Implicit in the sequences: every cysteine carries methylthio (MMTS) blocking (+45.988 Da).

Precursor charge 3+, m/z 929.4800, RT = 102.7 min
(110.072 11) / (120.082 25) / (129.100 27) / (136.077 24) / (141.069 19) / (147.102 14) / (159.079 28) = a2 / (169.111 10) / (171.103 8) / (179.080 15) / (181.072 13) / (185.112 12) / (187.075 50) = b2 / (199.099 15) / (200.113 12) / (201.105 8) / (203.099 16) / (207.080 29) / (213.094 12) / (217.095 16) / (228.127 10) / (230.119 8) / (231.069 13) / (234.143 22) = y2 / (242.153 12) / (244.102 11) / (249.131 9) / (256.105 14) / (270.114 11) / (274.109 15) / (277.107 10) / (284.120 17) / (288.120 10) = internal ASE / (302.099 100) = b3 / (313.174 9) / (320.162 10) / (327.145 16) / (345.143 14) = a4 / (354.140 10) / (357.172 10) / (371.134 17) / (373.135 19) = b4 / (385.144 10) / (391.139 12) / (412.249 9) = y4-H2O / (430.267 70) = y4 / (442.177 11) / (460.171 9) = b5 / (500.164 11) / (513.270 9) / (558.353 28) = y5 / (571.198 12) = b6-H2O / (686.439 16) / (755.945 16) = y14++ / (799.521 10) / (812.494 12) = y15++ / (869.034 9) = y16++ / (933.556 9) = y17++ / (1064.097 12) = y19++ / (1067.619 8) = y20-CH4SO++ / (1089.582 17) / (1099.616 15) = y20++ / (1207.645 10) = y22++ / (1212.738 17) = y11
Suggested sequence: ADDASEANM[Oxidation]ELLAQVGENLLKKPVSK (99%)
Elemental formula: C118H200N32O43S
Mass error: +0.5 ppm
Share of listed intensity explained: 45%
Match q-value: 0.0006

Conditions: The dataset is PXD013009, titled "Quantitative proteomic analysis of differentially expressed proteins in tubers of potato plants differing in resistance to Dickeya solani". Sample organism: Solanum tuberosum. The sample: material: tuber tissue. Digestion: trypsin. The instrument used was Q Exactive.